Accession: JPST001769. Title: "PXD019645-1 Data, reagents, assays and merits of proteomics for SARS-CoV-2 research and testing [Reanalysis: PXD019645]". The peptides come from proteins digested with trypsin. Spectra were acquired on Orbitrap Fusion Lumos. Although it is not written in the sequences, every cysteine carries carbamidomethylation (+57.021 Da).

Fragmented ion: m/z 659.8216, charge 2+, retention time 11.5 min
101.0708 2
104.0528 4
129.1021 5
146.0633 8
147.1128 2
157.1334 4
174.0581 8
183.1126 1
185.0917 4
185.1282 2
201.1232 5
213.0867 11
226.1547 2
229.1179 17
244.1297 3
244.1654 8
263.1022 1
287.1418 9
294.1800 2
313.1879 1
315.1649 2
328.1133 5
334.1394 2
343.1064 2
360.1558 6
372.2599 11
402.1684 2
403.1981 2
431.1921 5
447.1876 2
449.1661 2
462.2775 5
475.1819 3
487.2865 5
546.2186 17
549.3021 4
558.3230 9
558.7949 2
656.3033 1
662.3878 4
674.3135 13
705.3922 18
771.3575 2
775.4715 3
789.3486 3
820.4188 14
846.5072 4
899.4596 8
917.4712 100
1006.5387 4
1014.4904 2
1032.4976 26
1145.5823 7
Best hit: [+42.0106]-MIDPDFADKPK
Chance of being right: 0.99
Could also be: none close
PTMs: acetylation on the N-terminus
Molecular formula: C59H91N13O19S
Bond coverage: 10 of 10
Stretches of unproven order: none
Labelled peaks: y1+ 147.1128; y2+ 244.1654; y3+ 372.2599; y4+ 487.2865; y5+ 558.3230; y6+ 705.3922; y7+ 820.4188; y8+ 917.4712; y9+ 1032.4976; y10+ 1145.5823; b1+ 174.0581; b2+ 287.1418; b3+ 402.1684; y1-H2O+ 129.1021; y2-H2O+ 226.1547; y8-H2O+ 899.4596; y9-H2O+ 1014.4904; a1+ 146.0633; DP-CO internal 185.0917; ID-CO internal 201.1232; DP internal 213.0867; ID internal 229.1179; DK internal 244.1297; DF internal 263.1022; ADK internal 315.1649; DPD internal 328.1133; DFA internal 334.1394; PDF internal 360.1558; PDFA internal 431.1921; DFAD internal 449.1661; DPDF internal 475.1819; PDFAD internal 546.2186; PDFADK internal 674.3135; imm M 104.0528